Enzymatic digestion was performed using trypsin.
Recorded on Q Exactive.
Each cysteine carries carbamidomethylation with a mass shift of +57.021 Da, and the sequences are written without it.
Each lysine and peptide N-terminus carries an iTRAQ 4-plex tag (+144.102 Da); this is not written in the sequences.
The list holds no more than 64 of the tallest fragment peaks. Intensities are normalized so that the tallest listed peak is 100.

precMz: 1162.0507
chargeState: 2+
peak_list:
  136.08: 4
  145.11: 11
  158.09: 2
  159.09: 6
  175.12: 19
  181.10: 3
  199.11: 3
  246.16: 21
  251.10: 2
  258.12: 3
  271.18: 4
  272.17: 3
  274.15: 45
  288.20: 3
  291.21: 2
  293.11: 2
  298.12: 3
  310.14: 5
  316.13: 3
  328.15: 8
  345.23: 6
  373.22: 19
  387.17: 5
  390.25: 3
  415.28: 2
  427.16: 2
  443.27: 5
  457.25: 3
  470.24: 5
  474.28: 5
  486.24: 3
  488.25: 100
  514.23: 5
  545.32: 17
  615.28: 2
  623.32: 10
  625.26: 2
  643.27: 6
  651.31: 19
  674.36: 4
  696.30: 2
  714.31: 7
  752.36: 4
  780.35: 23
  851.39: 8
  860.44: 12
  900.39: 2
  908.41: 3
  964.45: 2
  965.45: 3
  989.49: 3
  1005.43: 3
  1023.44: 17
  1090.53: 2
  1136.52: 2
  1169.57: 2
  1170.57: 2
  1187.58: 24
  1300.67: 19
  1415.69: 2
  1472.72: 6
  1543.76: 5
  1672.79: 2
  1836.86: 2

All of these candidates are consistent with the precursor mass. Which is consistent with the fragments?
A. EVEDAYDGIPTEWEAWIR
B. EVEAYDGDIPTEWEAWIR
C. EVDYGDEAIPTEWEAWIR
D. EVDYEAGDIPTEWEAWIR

Chosen: D (EVDYEAGDIPTEWEAWIR).

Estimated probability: 99%
Annotated peaks:
136.08,imm. Y
145.11,cleaved tag
158.09,y1-NH3
159.09,imm. W
175.12,y1
181.10,int(PT-H2O)
199.11,int(PT)
246.16,a1
258.12,int(AW)
271.18,y2-NH3
274.15,b1
288.20,y2
293.11,int(YE)
298.12,int(EW-H2O)
310.14,int(PTE-H2O)
316.13,int(EW)
328.15,int(PTE)
345.23,a2
373.22,b2
387.17,int(WEA)
457.25,y3-NH3
470.24,b3-H2O
474.28,y3
488.25,b3
514.23,int(PTEW)
545.32,y4
623.32,a4
643.27,int(PTEWE)
651.31,b4
674.36,y5
714.31,int(PTEWEA)
752.36,a5
780.35,b5
851.39,b6
860.44,y6
908.41,b7
989.49,y7
1005.43,b8-H2O
1023.44,b8
1090.53,y8
1136.52,b9
1169.57,y9-H2O
1170.57,y9-H2O M+1
1187.58,y9
1300.67,y10
1415.69,y11
1472.72,y12
1543.76,y13
1672.79,y14